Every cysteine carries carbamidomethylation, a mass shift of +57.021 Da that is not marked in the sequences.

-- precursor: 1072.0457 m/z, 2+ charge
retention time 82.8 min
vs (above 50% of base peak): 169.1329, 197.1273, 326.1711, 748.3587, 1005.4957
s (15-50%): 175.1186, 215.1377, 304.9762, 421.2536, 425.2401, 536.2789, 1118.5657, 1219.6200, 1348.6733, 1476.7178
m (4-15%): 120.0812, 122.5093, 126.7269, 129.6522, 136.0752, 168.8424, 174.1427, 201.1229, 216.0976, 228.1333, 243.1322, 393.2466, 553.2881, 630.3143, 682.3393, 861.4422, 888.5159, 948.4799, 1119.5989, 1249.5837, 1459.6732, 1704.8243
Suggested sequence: ELPVEVQETLGSIPDDFVR - very high
Modifications: none | Calculated mass: 2142.0845 Da | Error: -3.6 ppm | Cleavages seen: 13 of 18 | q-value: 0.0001
Interpreted peaks: 326.1711: int. PVE | 748.3587: y6 | 1005.4957: y9 | 169.1329: int. PV-28 | 197.1273: int. PV | 1219.6200: y11 | 421.2536: y3 | 1118.5657: y10 | 175.1186: y1 | 1348.6733: y12 | 215.1377: a2 | 536.2789: y4 | 425.2401: int. PVEV | 1476.7178: y13 | 120.0812: imm. F | 948.4799: y8 | 1704.8243: y15 | 201.1229: int. SI | 861.4422: y7 | 682.3393: int. PVEVQE | 1459.6732: y13-17 | 243.1322: b2 | 228.1333: int. VQ

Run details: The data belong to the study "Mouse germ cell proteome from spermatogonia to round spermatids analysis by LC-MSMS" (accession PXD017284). Sampled organism(s): Mus musculus. The sample: material: male germ cells; fraction: fraction 2. The digest was prepared with trypsin. How were the spectra acquired? On Q Exactive HF, using HCD.